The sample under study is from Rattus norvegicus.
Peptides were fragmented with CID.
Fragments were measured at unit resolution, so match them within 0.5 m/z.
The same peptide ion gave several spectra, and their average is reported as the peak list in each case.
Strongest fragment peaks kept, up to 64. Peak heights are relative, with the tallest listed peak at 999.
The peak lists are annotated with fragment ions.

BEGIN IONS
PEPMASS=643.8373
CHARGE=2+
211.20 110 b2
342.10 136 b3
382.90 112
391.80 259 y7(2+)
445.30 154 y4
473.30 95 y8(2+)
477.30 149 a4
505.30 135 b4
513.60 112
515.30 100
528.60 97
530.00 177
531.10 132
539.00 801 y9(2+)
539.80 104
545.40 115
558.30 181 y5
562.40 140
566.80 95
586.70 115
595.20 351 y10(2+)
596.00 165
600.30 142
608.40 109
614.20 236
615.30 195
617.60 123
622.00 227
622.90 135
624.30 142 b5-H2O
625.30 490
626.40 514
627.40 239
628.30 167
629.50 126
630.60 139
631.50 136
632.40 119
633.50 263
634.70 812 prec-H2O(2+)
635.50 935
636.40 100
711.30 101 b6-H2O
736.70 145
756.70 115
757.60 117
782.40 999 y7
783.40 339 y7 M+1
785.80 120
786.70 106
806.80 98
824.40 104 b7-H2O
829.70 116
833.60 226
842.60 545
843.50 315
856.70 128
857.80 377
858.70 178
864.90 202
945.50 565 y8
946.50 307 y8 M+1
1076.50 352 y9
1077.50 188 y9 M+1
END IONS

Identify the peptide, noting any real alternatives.
PLMYHSLNGVR
Posterior probability: 0.99